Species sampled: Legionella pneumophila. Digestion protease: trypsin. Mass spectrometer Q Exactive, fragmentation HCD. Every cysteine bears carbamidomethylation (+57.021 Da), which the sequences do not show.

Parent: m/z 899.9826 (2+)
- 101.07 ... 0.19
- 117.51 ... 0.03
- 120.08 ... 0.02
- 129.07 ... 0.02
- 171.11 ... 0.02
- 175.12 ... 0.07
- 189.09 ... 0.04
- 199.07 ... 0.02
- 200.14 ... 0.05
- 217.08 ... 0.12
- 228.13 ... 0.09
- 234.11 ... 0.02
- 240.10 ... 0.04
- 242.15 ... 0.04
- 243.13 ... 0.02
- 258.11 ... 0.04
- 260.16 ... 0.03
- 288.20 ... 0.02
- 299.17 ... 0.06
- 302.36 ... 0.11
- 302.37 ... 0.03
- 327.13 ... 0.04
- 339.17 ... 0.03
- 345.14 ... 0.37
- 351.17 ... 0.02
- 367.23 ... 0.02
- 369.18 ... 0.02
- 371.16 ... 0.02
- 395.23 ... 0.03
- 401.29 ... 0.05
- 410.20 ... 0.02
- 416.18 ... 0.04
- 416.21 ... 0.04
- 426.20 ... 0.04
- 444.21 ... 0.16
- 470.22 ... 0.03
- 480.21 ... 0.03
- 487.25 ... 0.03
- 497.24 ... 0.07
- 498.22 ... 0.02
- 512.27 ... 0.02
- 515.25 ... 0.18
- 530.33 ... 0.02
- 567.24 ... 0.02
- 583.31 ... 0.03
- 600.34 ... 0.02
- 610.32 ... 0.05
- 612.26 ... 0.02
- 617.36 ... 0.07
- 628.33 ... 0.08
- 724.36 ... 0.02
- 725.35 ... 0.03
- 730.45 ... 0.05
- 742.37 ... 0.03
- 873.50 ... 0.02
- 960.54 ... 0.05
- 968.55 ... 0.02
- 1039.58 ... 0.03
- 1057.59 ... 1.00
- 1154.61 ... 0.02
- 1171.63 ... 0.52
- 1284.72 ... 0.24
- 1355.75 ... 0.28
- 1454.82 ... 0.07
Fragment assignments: y1 at 175.12; y2 at 288.20; y3 at 401.29; y4 at 530.33; y5 at 617.36; y6 at 730.45; y7 at 873.50; y8 at 960.54; y9 at 1057.59; y10 at 1171.63; y11 at 1284.72; y12 at 1355.75; y13 at 1454.82; b2 at 217.08; b3 at 345.14; b4 at 444.21; b5 at 515.25; b6 at 628.33; b7 at 742.37; y5-17 at 600.34; y9-18 at 1039.58; y10-17 at 1154.61; b2-18 at 199.07; b3-18 at 327.13; b4-18 at 426.20; b5-18 at 497.24; b5-17 at 498.22; b6-18 at 610.32; b7-18 at 724.36; b7-17 at 725.35; a2 at 189.09; a4 at 416.21; a5 at 487.25; int VA at 171.11; int QV-28 at 200.14; int QV at 228.13; int EQ-18 at 240.10; int EL at 243.13; int EQ at 258.11; int QVA at 299.17; Imm-Q at 101.07
Possible identities:
  SEQVALNPSE(+14.02)ISELIR	90%
PTMs: methylation on E10 | Chemical formula: C77H131N21O28 | Theoretical neutral mass: 1797.9472 Da | Backbone bonds with an ion: 14 of 15 | Protein: ATP synthase subunit alpha 2 (atpA2, Q5ZR99) | Protein positions: 2-17 | Order not shown by the fragments: S1-E2